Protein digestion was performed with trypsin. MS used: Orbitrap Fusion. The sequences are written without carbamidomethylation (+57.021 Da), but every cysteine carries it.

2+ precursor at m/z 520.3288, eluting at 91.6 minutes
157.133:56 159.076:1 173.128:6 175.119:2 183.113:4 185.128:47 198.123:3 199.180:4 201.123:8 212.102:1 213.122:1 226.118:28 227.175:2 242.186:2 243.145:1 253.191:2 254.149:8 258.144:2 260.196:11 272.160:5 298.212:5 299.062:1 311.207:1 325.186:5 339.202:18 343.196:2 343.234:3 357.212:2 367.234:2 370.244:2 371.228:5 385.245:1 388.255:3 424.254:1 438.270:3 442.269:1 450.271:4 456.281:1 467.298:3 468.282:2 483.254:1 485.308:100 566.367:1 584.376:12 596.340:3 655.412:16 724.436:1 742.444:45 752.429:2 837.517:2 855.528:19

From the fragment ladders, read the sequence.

A precursor at m/z 520.3288 with charge 2+ means a neutral mass of 1038.643 Da.

y series, C-terminal end first, starting from the mass of water plus a proton (19.018):
y2 260.196: +241.178 = possibly K + L/I (order not shown)
y3 388.255: +128.059 = Q
y4 485.308: +97.053 = P
y5 584.376: +99.068 = V
y6 655.412: +71.036 = A
y7 742.444: +87.032 = S
y8 855.528: +113.084 = L/I
Subtracting the last y ion from MH+: 184.12 = possibly A + L/I (order not shown)

In the b series, reading runs from the N-terminus and begins at a proton (1.007):
b2 185.128: +184.121 = possibly A + L/I (order not shown)
b3 298.212: +113.084 = L/I
b4 385.245: +87.033 = S
b5 456.281: +71.036 = A

That gives {184.121}LSAVPQ{241.178}; these steps do not settle the rest. Leu and Ile weigh the same, so both are written L.

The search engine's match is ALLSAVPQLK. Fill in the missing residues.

AL weighs 184.121, for the gap of 184.121.
LK weighs 241.179, for the gap of 241.178.
The whole peptide comes to 1038.644 Da, against 1038.643 measured.

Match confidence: very high, 99%
Fragment ions:
260.20: y2
388.26: y3
485.31: y4
584.38: y5
655.41: y6
742.44: y7
855.53: y8
185.13: b2
298.21: b3
385.25: b4
456.28: b5
242.19: y2-H2O
370.24: y3-H2O
371.23: y3-NH3
467.30: y4-H2O
468.28: y4-NH3
724.44: y7-H2O
837.52: y8-H2O
367.23: b4-H2O
438.27: b5-H2O
157.13: a2
159.08: int SA
173.13: int LS-CO
183.11: int LS-H2O
198.12: int PQ-CO
199.18: int LL-CO
201.12: int LS
226.12: int PQ
227.18: int LL
254.15: int LSA-H2O
258.14: int SAV
272.16: int LSA
325.19: int VPQ
339.20: int PQL